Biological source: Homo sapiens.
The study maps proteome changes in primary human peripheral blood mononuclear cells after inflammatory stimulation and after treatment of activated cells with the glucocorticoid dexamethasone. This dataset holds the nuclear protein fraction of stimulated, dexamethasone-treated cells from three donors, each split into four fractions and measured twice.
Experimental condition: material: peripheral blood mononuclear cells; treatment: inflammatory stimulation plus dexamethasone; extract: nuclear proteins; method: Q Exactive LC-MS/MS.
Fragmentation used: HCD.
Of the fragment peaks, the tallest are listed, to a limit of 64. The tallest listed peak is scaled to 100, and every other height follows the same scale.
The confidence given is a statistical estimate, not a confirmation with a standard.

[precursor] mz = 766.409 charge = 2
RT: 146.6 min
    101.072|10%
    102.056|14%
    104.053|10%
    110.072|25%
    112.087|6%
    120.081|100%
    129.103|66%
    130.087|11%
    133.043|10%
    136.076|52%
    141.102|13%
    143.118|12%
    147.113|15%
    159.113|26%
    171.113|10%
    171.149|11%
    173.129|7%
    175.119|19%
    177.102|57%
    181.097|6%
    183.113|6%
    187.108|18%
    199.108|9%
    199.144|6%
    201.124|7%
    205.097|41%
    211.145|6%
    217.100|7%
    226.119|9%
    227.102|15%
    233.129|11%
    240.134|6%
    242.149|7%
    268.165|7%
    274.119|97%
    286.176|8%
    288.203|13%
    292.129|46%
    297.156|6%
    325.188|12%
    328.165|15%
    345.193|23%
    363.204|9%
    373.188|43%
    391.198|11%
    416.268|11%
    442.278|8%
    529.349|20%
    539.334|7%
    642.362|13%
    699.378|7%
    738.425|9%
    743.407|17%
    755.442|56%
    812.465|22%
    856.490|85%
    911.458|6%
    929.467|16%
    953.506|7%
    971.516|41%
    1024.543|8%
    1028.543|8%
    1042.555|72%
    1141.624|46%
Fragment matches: 120.081: immonium F; 274.119: b3-H2O; 856.490: y7; 1042.555: y9; 177.102: a2; 755.442: y6; 292.129: b3; 1141.624: y10; 373.188: b4-H2O; 971.516: y8; 205.097: b2; 159.113: internal SV-CO; 529.349: y4; 187.108: internal SV; 227.102: internal PE; 102.056: immonium E; 288.203: y2; 143.118: internal VA-CO; 171.149: internal VV-CO; 391.198: b4; 171.113: internal VA; 101.072: immonium Q; 363.204: a4; 199.108: internal TP; 1024.543: y9-H2O; 286.176: internal SVV; 268.165: internal SVV-H2O; 953.506: y8-H2O; 242.149: internal LQ; 181.097: internal TP-H2O; 112.087: immonium R-NH3; 199.144: internal VV
Peptide call: GFSVVADTPELQRI (99%)
Mods: none; Elemental formula: C68H110N18O22; Calculated monoisotopic mass: 1530.8042 Da; Explained intensity: 66%; Bonds covered: 9 of 13; Stretches of unproven order: G1-F2, P9-E10, L11-Q12, R13-I14